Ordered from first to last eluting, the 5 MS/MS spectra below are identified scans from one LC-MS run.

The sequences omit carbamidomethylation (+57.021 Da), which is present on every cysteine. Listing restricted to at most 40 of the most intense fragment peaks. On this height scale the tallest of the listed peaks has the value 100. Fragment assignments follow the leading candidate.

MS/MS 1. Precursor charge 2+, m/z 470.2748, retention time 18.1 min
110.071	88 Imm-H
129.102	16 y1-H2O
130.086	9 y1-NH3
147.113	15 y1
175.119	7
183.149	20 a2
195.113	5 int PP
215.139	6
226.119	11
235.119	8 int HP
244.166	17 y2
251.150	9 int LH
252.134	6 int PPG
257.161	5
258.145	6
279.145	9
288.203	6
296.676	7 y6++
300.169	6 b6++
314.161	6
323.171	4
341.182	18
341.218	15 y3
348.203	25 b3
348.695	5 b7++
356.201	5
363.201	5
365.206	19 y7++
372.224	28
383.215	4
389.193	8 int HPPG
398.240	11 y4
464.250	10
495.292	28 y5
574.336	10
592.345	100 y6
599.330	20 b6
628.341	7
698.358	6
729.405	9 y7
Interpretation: PLHPPGPPK
Conf.: 99%
Precursor mass error: +1.3 ppm; Backbone bonds with an ion: 7 of 8; Organism: Homo sapiens; Stretches of unproven order: P1-L2

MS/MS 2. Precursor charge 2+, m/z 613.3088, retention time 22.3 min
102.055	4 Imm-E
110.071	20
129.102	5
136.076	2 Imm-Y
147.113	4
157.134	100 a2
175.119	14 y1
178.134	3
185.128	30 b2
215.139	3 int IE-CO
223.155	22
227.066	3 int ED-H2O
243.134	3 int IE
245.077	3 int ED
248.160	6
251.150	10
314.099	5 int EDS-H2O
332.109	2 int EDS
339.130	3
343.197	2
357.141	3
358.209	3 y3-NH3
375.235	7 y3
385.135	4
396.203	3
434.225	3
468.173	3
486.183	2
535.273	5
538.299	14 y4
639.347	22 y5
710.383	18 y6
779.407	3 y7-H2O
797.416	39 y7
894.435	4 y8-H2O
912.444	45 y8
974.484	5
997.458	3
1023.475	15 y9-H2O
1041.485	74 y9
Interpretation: AIEDSATYTVR
Conf.: 99%
Precursor mass error: +3.6 ppm; Backbone bonds with an ion: 8 of 10; Organism: Homo sapiens; Stretches of unproven order: A1-I2, T9-V10

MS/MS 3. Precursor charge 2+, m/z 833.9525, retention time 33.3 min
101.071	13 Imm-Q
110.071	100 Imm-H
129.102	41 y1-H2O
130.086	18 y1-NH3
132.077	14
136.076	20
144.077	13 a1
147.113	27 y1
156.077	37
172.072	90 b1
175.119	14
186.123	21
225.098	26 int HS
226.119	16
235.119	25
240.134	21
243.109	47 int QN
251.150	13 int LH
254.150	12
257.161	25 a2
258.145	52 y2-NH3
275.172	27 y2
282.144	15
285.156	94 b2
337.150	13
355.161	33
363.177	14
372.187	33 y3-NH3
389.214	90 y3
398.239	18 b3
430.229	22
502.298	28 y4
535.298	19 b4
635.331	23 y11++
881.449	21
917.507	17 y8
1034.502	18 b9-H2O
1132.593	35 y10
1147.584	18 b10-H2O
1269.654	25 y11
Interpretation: [Carbamyl]-QLLHSQNTSLINQK
Conf.: 99%
Precursor mass error: +6.4 ppm; Backbone bonds with an ion: 9 of 13; Stretches of unproven order: S5-Q6, N7-L10

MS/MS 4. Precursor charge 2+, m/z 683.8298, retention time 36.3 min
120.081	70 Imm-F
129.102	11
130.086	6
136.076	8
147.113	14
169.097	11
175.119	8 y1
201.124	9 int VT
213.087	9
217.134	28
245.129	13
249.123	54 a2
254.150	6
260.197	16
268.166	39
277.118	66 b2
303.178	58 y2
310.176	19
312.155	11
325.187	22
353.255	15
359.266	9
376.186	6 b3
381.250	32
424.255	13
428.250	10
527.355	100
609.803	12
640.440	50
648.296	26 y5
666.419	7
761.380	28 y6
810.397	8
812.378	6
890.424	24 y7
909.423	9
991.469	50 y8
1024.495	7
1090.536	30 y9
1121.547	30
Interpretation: FEVTELTEDQR
Conf.: 99%
Precursor mass error: +2.8 ppm; Backbone bonds with an ion: 7 of 10; Organism: Homo sapiens; Stretches of unproven order: F1-E2, T7-D9

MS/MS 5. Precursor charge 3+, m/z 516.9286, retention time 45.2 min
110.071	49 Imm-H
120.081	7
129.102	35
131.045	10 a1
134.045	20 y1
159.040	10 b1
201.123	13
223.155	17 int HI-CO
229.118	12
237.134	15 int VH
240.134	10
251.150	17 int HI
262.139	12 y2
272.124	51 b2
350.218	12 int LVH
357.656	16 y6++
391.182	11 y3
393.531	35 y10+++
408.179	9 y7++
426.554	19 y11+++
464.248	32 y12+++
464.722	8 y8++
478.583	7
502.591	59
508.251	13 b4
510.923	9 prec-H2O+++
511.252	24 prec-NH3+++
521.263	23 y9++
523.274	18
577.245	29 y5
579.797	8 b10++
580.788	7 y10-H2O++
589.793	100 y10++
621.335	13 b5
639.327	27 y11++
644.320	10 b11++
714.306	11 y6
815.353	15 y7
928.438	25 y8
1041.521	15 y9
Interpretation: [Carbamyl]-N[Deamidated]LVHIITHGEEKD
Conf.: 99%
Precursor mass error: +3.9 ppm; Backbone bonds with an ion: 11 of 12; Organism: Homo sapiens; Stretches of unproven order: G9-E10

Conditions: Organism of origin: Homo sapiens. The sample: clinical group: histologically normal; time: adult; material: heart; extract: basic reversed-phase peptide fractionation; method: basic reversed-phase fractionation, LTQ Orbitrap Velos; fraction: 11. MS2 fragmentation method: HCD.